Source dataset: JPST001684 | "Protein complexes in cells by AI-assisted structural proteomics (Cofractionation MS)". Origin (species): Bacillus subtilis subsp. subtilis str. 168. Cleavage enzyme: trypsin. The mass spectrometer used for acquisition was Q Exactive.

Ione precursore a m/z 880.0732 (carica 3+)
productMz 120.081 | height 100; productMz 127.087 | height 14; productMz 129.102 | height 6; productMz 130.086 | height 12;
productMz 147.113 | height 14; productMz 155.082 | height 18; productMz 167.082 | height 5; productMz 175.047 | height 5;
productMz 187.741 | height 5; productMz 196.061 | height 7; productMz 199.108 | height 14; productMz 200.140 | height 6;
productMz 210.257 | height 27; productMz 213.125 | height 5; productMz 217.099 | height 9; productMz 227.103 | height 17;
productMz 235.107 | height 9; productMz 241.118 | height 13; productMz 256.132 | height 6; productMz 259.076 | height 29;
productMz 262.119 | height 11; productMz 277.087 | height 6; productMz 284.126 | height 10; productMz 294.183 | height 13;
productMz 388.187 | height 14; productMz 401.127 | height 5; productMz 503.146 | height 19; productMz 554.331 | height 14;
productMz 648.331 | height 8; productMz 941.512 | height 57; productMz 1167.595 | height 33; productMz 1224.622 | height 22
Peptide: EM(ox)EDLGFSDFNLGPEPE(me)FFLFK
Confidence: 40%
Runners-up: n/a
Explained peaks:
147.11 → y1
294.18 → y2
554.33 → y4
941.51 → y7
1167.60 → y9
1224.62 → y10
277.09 → b2
129.10 → y1-H2O
130.09 → y1-NH3
259.08 → b2-H2O
503.15 → b4-H2O
127.09 → internal GP-CO
155.08 → internal GP
199.11 → internal PE-CO
213.13 → internal PE(me)-CO
217.10 → internal FS-H2O
227.10 → internal PE
235.11 → internal FS
241.12 → internal PE(me)
262.12 → internal FN
284.13 → internal GPE
388.19 → internal PE(me)F
120.08 → imm(F)